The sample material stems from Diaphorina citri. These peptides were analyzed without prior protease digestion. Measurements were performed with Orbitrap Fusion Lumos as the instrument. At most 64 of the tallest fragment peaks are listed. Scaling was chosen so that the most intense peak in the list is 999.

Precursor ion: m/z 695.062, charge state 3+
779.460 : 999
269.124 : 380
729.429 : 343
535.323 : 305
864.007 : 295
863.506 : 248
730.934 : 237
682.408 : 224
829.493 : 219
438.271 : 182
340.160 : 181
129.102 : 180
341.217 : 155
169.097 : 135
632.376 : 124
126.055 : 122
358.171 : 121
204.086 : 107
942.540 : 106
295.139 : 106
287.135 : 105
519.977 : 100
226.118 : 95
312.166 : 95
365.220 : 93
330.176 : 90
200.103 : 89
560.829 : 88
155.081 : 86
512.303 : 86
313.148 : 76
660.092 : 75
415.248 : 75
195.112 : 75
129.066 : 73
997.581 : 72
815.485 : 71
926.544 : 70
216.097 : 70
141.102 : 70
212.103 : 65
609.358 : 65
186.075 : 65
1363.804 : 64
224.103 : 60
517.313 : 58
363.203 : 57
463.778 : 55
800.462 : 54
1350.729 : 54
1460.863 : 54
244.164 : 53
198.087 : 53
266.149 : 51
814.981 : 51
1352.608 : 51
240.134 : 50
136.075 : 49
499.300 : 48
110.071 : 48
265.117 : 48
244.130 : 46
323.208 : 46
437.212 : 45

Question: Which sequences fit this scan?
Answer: AGASAPAPPPPKVAAAPPPPPPK (high, 99%)

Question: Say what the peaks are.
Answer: y16^2 (779.460); b4-18 (269.124); y7 (729.429); y5 (535.323); y18^2 13C (864.007); y18^2 (863.506); y15^2 (730.934); y14^2 (682.408); y4 (438.271); b5-18 (340.160); y1-18 (129.102); y3 (341.217); internal-AP (169.097); y6 (632.376); b5 (358.171); y10 (942.540); b4 (287.135); y7^2 (365.220); a5 (330.176); b3 (200.103); internal-PP (195.112); b2 (129.066); y17^2 13C (815.485); internal-GAS (216.097); internal-AP-28 (141.102); y14 (1363.804); internal-PPPPK (517.313); internal-PAPP (363.203); y8 (800.462); y15 (1460.863); y2 (244.164); internal-GAS-18 (198.087); internal-PAP (266.149); y17^2 (814.981); internal-APA (240.134); y3-18 (323.208); b6-18 (437.212)

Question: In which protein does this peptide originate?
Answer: Dihydrolipoamide acetyltransferase component of pyruvate dehydrogenase complex (LOC103512808, A0A3Q0J0I9), residues 167 to 189.

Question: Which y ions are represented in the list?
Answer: y2, y3, y4, y5, y6, y7, y8, y10, y14, y15, y16, y17 and y18.

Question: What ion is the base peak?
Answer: The ion at m/z 779.460 is y16^2, corresponding to the last 16 residues (PPPPKVAAAPPPPPPK), charge 2+.

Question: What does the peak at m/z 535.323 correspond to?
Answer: At m/z 535.323 the ion is y5, which denotes the last 5 residues (PPPPK), charge 1+.